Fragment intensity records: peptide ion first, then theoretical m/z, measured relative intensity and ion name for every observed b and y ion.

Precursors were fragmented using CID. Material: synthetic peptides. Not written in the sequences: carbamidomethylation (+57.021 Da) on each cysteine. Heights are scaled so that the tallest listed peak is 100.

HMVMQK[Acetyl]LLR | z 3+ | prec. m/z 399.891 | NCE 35
144.605: I = 2 (y_2++)
175.119: I = 73 (y_1)
184.591: I = 3 (b_3++)
201.147: I = 13 (y_3++)
250.111: I = 11 (b_4++)
269.107: I = 10 (b_2)
286.200: I = 46 (y_4++)
288.203: I = 100 (y_2)
314.141: I = 60 (b_5++)
350.229: I = 39 (y_5++)
368.175: I = 42 (b_3)
401.287: I = 10 (y_3)
415.749: I = 4 (y_6++)
455.736: I = 65 (b_7++)
465.284: I = 6 (y_7++)
499.216: I = 66 (b_4)
512.278: I = 32 (b_8++)
571.393: I = 98 (y_4)
627.274: I = 36 (b_5)
699.451: I = 10 (y_5)
797.380: I = 22 (b_6)
910.464: I = 4 (b_7)

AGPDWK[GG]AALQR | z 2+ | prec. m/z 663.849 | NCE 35
226.119: I = 3 (b_3)
279.672: I = 1 (y_5++)
303.178: I = 11 (y_2)
341.146: I = 9 (b_4)
385.185: I = 2 (b_6++)
416.262: I = 19 (y_3)
420.704: I = 5 (b_7++)
456.222: I = 2 (b_8++)
487.299: I = 22 (y_4)
493.780: I = 5 (y_7++)
512.764: I = 4 (b_9++)
527.225: I = 10 (b_5)
551.294: I = 15 (y_8++)
558.336: I = 55 (y_5)
576.793: I = 7 (b_10++)
599.820: I = 100 (y_9++)
628.331: I = 36 (y_10++)
769.363: I = 32 (b_6)
800.474: I = 30 (y_6)
840.400: I = 17 (b_7)
911.437: I = 13 (b_8)
986.553: I = 19 (y_7)
1024.521: I = 15 (b_9)
1101.580: I = 2 (y_8)
1152.580: I = 9 (b_10)
1198.633: I = 5 (y_9)

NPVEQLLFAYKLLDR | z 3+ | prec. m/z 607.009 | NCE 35
175.119: I = 2 (y_1)
212.103: I = 3 (b_2)
290.146: I = 1 (y_2)
311.171: I = 7 (b_3)
322.708: I = 2 (y_5++)
403.230: I = 4 (y_3)
404.240: I = 4 (y_6++)
440.214: I = 11 (b_4)
513.293: I = 11 (y_8++)
516.314: I = 9 (y_4)
568.273: I = 3 (b_5)
569.835: I = 100 (y_9++)
626.377: I = 44 (y_10++)
644.409: I = 3 (y_5)
681.357: I = 9 (b_6)
690.406: I = 32 (y_11++)
708.898: I = 1 (b_12++)
754.927: I = 94 (y_12++)
794.441: I = 3 (b_7)
804.461: I = 46 (y_13++)
807.472: I = 3 (y_6)
822.953: I = 6 (b_14++)
852.988: I = 2 (y_14++)
878.509: I = 2 (y_7)
941.509: I = 1 (b_8)
1012.546: I = 1 (b_9)
1025.578: I = 2 (y_8)

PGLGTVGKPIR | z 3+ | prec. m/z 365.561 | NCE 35
155.081: I = 9 (b_2)
175.119: I = 5 (y_1)
193.132: I = 6 (y_3++)
257.179: I = 2 (y_4++)
268.166: I = 3 (b_3)
285.690: I = 8 (y_5++)
288.203: I = 3 (y_2)
325.187: I = 3 (b_4)
335.224: I = 3 (y_6++)
355.713: I = 1 (b_8++)
385.256: I = 73 (y_3)
385.748: I = 16 (y_7++)
414.259: I = 22 (y_8++)
426.235: I = 7 (b_5)
470.801: I = 44 (y_9++)
499.311: I = 100 (y_10++)
513.351: I = 4 (y_4)
525.303: I = 3 (b_6)
570.372: I = 15 (y_5)
582.325: I = 2 (b_7)
669.441: I = 2 (y_6)
710.420: I = 1 (b_8)

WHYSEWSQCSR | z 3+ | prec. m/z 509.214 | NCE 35
175.119: I = 6 (y_1)
211.594: I = 4 (y_3++)
262.151: I = 20 (y_2)
275.624: I = 15 (y_4++)
287.624: I = 5 (b_4++)
319.140: I = 60 (y_5++)
324.146: I = 7 (b_2)
352.145: I = 5 (b_5++)
412.179: I = 52 (y_6++)
422.182: I = 95 (y_3)
445.185: I = 98 (b_6++)
476.701: I = 6 (y_7++)
487.209: I = 16 (b_3)
488.701: I = 100 (b_7++)
520.217: I = 2 (y_8++)
550.240: I = 84 (y_4)
552.730: I = 70 (b_8++)
574.241: I = 4 (b_4)
601.748: I = 4 (y_9++)
632.746: I = 30 (b_9++)
637.272: I = 78 (y_5)
676.262: I = 7 (b_10++)
703.283: I = 43 (b_5)
823.352: I = 6 (y_6)
889.363: I = 37 (b_6)
976.395: I = 10 (b_7)
1104.453: I = 1 (b_8)

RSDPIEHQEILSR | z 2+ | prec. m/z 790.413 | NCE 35
244.140: I = 1 (b_2)
359.167: I = 47 (b_3)
488.319: I = 6 (y_4)
546.757: I = 5 (b_9++)
569.304: I = 1 (b_5)
603.299: I = 4 (b_10++)
611.333: I = 2 (y_10++)
659.841: I = 3 (b_11++)
698.347: I = 10 (b_6)
703.357: I = 2 (b_12++)
712.362: I = 1 (y_12++)
745.420: I = 2 (y_6)
835.406: I = 1 (b_7)
882.479: I = 12 (y_7)
963.464: I = 2 (b_8)
1011.522: I = 1 (y_8)
1092.507: I = 6 (b_9)
1205.591: I = 2 (b_10)
1221.659: I = 100 (y_10)
1318.675: I = 2 (b_11)
1336.686: I = 2 (y_11)
1405.707: I = 2 (b_12)
1423.718: I = 3 (y_12)

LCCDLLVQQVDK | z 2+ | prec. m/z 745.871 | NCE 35
262.140: I = 10 (y_2)
274.122: I = 21 (b_2)
358.701: I = 3 (y_6++)
361.208: I = 11 (y_3)
415.243: I = 5 (y_7++)
434.153: I = 7 (b_3)
471.785: I = 7 (y_8++)
489.267: I = 28 (y_4)
529.298: I = 5 (y_9++)
549.180: I = 23 (b_4)
609.313: I = 10 (y_10++)
617.325: I = 100 (y_5)
662.264: I = 43 (b_5)
689.329: I = 67 (y_11++)
716.394: I = 69 (y_6)
775.348: I = 38 (b_6)
829.478: I = 64 (y_7)
874.416: I = 61 (b_7)
942.562: I = 26 (y_8)
1002.475: I = 15 (b_8)
1057.589: I = 25 (y_9)
1130.533: I = 13 (b_9)
1217.620: I = 82 (y_10)
1229.602: I = 26 (b_10)
1344.629: I = 20 (b_11)

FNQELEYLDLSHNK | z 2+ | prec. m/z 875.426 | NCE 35
261.156: I = 6 (y_2)
262.119: I = 4 (b_2)
390.177: I = 9 (b_3)
398.215: I = 15 (y_3)
485.247: I = 46 (y_4)
495.256: I = 1 (y_8++)
519.220: I = 17 (b_4)
559.777: I = 1 (y_9++)
598.331: I = 64 (y_5)
616.320: I = 6 (y_10++)
632.304: I = 16 (b_5)
680.841: I = 4 (y_11++)
713.358: I = 74 (y_6)
744.870: I = 29 (y_12++)
745.352: I = 24 (b_12++)
761.346: I = 16 (b_6)
801.892: I = 16 (y_13++)
802.373: I = 17 (b_13++)
826.442: I = 60 (y_7)
924.410: I = 14 (b_7)
989.505: I = 100 (y_8)
1037.494: I = 17 (b_8)
1118.548: I = 87 (y_9)
1152.521: I = 23 (b_9)
1231.632: I = 61 (y_10)
1265.605: I = 14 (b_10)
1352.637: I = 7 (b_11)
1360.674: I = 29 (y_11)
1488.733: I = 5 (y_12)
1489.696: I = 15 (b_12)
1603.739: I = 4 (b_13)

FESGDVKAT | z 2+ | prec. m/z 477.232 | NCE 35
191.103: I = 2 (y_2)
277.118: I = 51 (b_2)
319.198: I = 6 (y_3)
364.150: I = 6 (b_3)
403.698: I = 2 (y_8++)
418.266: I = 15 (y_4)
533.293: I = 3 (y_5)
536.199: I = 5 (b_5)
590.314: I = 11 (y_6)
635.267: I = 3 (b_6)
677.346: I = 100 (y_7)
763.362: I = 4 (b_7)
806.389: I = 3 (y_8)
834.399: I = 5 (b_8)

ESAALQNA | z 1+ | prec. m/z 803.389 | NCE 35
288.119: I = 2 (b_3)
332.156: I = 49 (y_3)
359.156: I = 6 (b_4)
445.241: I = 34 (y_4)
472.240: I = 29 (b_5)
516.278: I = 22 (y_5)
587.315: I = 31 (y_6)
600.299: I = 100 (b_6)
674.347: I = 2 (y_7)
714.342: I = 65 (b_7)

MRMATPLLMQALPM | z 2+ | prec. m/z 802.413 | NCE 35
247.111: I = 22 (y_2)
360.195: I = 4 (y_3)
490.226: I = 2 (b_4)
559.291: I = 3 (y_5)
587.301: I = 4 (b_10++)
591.274: I = 12 (b_5)
622.819: I = 42 (b_11++)
679.361: I = 57 (b_12++)
690.331: I = 4 (y_6)
727.888: I = 6 (b_13++)
914.495: I = 10 (b_8)
1013.552: I = 10 (y_9)
1045.536: I = 11 (b_9)
1114.600: I = 2 (y_10)
1173.594: I = 4 (b_10)
1244.631: I = 8 (b_11)
1357.715: I = 100 (b_12)

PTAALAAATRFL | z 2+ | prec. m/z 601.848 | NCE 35
199.108: I = 2 (b_2)
270.145: I = 5 (b_3)
279.170: I = 18 (y_2)
339.700: I = 1 (y_6++)
341.182: I = 13 (b_4)
435.271: I = 14 (y_3)
454.266: I = 41 (b_5)
462.767: I = 100 (b_10++)
467.279: I = 1 (y_9++)
525.303: I = 23 (b_6)
536.319: I = 65 (y_4)
553.322: I = 3 (y_11++)
607.356: I = 18 (y_5)
667.377: I = 14 (b_8)
678.393: I = 49 (y_6)
749.430: I = 51 (y_7)
768.425: I = 7 (b_9)
862.515: I = 17 (y_8)
924.526: I = 50 (b_10)
933.552: I = 7 (y_9)
1004.589: I = 9 (y_10)
1071.595: I = 3 (b_11)
1105.636: I = 2 (y_11)

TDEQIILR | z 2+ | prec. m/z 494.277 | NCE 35
175.119: I = 25 (y_1)
217.082: I = 42 (b_2)
257.689: I = 6 (y_4++)
288.203: I = 65 (y_2)
346.124: I = 21 (b_3)
386.240: I = 16 (y_6++)
401.287: I = 100 (y_3)
443.753: I = 4 (y_7++)
474.183: I = 30 (b_4)
514.371: I = 61 (y_4)
587.267: I = 49 (b_5)
642.430: I = 48 (y_5)
700.351: I = 30 (b_6)
771.472: I = 91 (y_6)
813.435: I = 27 (b_7)
886.499: I = 5 (y_7)

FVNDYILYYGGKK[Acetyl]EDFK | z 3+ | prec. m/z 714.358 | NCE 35
247.144: I = 3 (b_2)
294.181: I = 2 (y_2)
476.214: I = 2 (b_4)
557.282: I = 2 (y_9++)
638.814: I = 4 (y_10++)
639.277: I = 6 (b_5)
695.356: I = 10 (y_11++)
752.361: I = 8 (b_6)
833.430: I = 5 (y_13++)
890.943: I = 8 (y_14++)
924.446: I = 5 (b_15++)
947.965: I = 100 (y_15++)
950.494: I = 2 (y_8)
997.499: I = 6 (y_16++)
1028.509: I = 1 (b_8)